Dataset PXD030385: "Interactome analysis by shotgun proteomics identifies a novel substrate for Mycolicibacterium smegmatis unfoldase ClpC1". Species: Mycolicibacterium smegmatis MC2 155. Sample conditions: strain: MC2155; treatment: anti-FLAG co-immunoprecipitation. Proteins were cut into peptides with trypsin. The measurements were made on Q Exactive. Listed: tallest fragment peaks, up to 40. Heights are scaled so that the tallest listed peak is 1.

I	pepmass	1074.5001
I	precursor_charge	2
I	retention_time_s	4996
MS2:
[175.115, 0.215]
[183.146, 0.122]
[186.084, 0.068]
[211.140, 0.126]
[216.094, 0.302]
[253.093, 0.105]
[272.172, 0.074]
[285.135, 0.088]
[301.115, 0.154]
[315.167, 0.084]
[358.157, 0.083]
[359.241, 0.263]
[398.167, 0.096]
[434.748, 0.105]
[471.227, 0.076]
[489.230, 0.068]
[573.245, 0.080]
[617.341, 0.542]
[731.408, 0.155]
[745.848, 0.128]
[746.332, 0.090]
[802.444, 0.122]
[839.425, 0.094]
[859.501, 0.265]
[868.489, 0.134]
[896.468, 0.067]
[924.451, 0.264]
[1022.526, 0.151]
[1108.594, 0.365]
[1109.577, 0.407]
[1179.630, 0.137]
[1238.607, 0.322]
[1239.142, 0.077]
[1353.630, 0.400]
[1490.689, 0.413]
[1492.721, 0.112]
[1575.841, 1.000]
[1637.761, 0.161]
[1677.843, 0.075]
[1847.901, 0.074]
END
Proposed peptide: DGQPLFHDESGYAGLSDIAR - 90%
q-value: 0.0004
Protein: Glutamine synthetase (glnA, A0R079)
Position in protein: 284-303
Precursor neutral mass: 2146.986 Da
Ion assignments: HD internal at 253.09, FH internal at 285.14, b3 at 301.12, y3 at 359.24, b4 at 398.17, y7 at 731.41, y14++ at 745.85, y8 at 802.44, y17++ at 924.45, y10 at 1022.53, y12 at 1238.61, y13 at 1353.63, y14 at 1490.69, y15 at 1637.76, y17 at 1847.90